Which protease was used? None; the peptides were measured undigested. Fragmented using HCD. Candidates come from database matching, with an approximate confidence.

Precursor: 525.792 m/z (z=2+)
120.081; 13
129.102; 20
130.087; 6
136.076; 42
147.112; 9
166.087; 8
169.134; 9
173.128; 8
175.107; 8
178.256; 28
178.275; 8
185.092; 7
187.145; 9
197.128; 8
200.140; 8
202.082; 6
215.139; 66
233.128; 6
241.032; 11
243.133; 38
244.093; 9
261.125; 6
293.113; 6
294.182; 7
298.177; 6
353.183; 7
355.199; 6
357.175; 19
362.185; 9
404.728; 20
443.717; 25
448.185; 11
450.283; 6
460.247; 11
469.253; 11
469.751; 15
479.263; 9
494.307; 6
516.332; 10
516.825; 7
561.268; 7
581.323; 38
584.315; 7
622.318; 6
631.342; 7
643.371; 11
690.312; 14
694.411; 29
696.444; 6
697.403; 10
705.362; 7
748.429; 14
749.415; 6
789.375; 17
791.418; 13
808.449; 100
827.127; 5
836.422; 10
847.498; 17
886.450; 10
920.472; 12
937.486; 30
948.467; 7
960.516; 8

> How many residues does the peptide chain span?
8 residues long.

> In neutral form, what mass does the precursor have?
1049.569 Da [(m/z − 1.00728) × 2].

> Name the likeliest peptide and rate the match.
LENIMRKF 99%

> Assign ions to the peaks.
{"808.449": "y6", "215.139": "a2", "243.133": "b2", "581.323": "y4", "937.486": "y7", "694.411": "y5", "404.728": "y6²⁺", "357.175": "b3", "791.418": "y6-NH3", "120.081": "Imm-F", "920.472": "y7-NH3", "469.253": "y7²⁺", "460.247": "y7-H2O²⁺", "244.093": "EN internal", "166.087": "y1", "294.182": "y2", "450.283": "y3"}

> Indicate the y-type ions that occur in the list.
y1, y2, y3, y4, y5, y6 and y7.

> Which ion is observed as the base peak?
The peak at m/z 808.449 is the ion y6, which here means the last 6 residues (NIMRKF), charge 1+.

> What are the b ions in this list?
b2 and b3.

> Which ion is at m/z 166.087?
m/z 166.087 is assigned as y1, that is, the last residue (F), charge 1+.